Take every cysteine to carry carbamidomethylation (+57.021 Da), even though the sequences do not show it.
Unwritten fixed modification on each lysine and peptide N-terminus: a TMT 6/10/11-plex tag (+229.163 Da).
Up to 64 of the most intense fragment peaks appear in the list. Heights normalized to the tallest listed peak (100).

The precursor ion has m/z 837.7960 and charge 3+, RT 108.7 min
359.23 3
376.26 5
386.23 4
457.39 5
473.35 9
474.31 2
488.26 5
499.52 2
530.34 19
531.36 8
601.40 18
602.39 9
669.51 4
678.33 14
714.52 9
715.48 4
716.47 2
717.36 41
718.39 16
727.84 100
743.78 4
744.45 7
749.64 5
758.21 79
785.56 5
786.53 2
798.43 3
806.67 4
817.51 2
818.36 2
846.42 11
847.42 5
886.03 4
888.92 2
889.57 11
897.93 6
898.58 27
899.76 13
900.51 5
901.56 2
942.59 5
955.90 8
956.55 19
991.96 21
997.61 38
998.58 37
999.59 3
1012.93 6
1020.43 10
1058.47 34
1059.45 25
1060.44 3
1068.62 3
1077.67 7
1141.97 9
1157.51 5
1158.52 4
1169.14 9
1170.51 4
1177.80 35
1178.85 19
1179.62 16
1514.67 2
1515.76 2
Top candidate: EENDEPDVKPWLAGPK
ID confidence: confident
Mods: only the fixed ones | Mass error: +1.4 ppm | Matched intensity: 63% | Bonds covered: 12 of 15 | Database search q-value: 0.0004 | Protein match: DNA-directed RNA polymerase III subunit RPC4 (POLR3D, P05423) | Protein positions: 191-206 | Order not shown by the fragments: E1-E2, N3-D4, P6-D7
Assigned peaks: y1 (376.26), y2 (473.35), y3 (530.34), y4 (601.40), y5 (714.52), y7 (997.61), y7++ (499.52), y8++ (678.33), y9++ (727.84), b2 (488.26), b4 (717.36), b5 (846.42), b7 (1058.47), b8 (1157.51), b9 (1514.67), b9++ (758.21), b10++ (806.67), b13++ (991.96), b14++ (1020.43), a5 (818.36), y13++ or b12++ (955.90), y2 isotope (474.31), y3 isotope (531.36), y5 isotope (715.48), b4 isotope (718.39), b5 isotope (847.42), b7 isotope (1059.45), b8 isotope (1158.52), b9 isotope (1515.76)

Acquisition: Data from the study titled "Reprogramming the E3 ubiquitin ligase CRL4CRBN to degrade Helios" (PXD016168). Taxon: Homo sapiens. Sample details: run type: fraction series; strain: Jurkat; material: cells; health: T-cell acute lymphoblastic leukemia cell line; time: 4 hours; tmt channels: vehicle (DMSO) x3, ALV1 1 µM, ALV2 1 µM; fraction: 2. For digestion, trypsin was used. The peptide ions were fragmented by CID; the mass spectrometer was Orbitrap Fusion Lumos. Low-resolution MS/MS; allow 0.5 m/z on fragment masses.